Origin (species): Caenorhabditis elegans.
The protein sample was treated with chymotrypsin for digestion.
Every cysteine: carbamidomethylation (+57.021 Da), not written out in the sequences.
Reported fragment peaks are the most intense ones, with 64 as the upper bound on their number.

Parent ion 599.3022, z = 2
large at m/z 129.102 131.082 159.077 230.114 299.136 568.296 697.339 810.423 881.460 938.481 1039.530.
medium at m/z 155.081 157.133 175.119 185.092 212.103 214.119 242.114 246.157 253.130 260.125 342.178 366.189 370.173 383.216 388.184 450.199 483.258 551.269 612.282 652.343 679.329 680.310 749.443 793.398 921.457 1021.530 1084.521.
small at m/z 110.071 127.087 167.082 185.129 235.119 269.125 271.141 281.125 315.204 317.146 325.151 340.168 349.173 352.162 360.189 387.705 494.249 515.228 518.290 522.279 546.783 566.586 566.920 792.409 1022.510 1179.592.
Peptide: SATGALEGQHAR
P(correct): 99%
PTMs: none
Elemental formula: C48H80N18O18
Theoretical neutral mass: 1196.5898 Da
Precursor error: +0.0 ppm
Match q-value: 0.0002
Source protein: Cathepsin L-like (cpl-1, O45734)
Residues: 148-159
Measured neutral mass: 1196.590 Da
Peptide ends: one end was not made by the enzyme
Residues the ladder does not order: S1-A2, G8-Q9
Identified fragments:
y6: 697.34
y7: 810.42
y9: 938.48
y5: 568.30
y10: 1039.53
b2: 159.08
y8: 881.46
int ATG: 230.11
b4-H2O: 299.14
a2: 131.08
y3: 383.22
b5-H2O: 370.17
y2: 246.16
y1: 175.12
y6-NH3: 680.31
int AL-CO: 157.13
y5-NH3: 551.27
b5: 388.18
int ATG-H2O: 212.10
y6-H2O: 679.33
b3: 260.13
b6-H2O: 483.26
y7-NH3: 793.40
b3-H2O: 242.11
y3-NH3: 366.19
y9-NH3: 921.46
b4: 317.15
y10-NH3: 1022.51
y6-H2O(2+): 340.17
y6(2+): 349.17
immonium H: 110.07
a5: 360.19
int AL: 185.13
y11-H2O(2+): 546.78
y7-H2O: 792.41
y4-NH3: 494.25